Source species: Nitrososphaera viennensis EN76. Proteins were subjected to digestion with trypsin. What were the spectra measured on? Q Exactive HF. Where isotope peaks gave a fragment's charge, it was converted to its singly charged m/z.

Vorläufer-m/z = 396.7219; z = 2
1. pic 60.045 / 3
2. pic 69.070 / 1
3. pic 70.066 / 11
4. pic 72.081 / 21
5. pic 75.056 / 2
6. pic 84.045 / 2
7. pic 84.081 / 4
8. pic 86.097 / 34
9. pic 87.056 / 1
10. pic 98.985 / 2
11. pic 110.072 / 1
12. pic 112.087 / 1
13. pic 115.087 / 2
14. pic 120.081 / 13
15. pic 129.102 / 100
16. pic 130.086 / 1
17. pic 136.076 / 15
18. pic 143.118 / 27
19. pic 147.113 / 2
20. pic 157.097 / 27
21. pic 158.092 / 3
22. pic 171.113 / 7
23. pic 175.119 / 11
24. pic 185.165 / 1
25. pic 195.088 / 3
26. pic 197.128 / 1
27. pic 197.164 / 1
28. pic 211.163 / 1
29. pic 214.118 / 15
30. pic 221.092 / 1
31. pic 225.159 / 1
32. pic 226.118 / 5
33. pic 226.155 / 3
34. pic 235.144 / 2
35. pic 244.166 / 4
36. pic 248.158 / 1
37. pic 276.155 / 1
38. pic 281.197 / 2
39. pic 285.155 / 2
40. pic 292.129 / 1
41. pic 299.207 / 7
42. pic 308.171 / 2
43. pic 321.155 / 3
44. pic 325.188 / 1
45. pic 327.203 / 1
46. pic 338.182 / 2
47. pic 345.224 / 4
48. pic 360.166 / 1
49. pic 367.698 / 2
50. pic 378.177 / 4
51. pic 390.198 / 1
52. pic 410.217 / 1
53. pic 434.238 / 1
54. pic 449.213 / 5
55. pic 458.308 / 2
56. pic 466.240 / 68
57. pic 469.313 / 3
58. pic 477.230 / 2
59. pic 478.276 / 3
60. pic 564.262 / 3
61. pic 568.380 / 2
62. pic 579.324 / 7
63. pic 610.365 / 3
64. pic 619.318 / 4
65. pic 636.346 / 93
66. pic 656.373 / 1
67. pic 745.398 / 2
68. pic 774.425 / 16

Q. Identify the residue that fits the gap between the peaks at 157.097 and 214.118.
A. The separation is 57.021, consistent with glycine (G) at residue mass 57.021.

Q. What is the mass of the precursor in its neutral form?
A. The neutral mass is 791.429 Da, from (m/z − 1.00728) × 2.

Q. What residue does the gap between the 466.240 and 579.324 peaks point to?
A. The two peaks differ by 113.084; this matches leucine or isoleucine (L/I), residue mass 113.084.

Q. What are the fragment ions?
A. y1 at 175.119, y2 at 338.182, y4 at 466.240, y5 at 579.324, y6 at 636.346, b2 at 157.097, b3 at 214.118, b4 at 327.203, y1-NH3 at 158.092, y2-NH3 at 321.155, y3-NH3 at 378.177, y4-NH3 at 449.213, y6-NH3 at 619.318, a2 at 129.102, a4 at 299.207, internal-GI-CO at 143.118, internal-GI at 171.113, internal-GY at 221.092, internal-AGY at 292.129, imm(V) at 72.081, imm(L/I) at 86.097, imm(R-NH3) at 112.087, imm(Y) at 136.076

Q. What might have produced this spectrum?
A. GVGIAGYR [0.99]

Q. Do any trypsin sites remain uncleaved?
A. Missed sites: 0.

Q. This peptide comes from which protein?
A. NADH-quinone oxidoreductase subunit I (nuoI, A0A060HFL4), residues 47 to 54.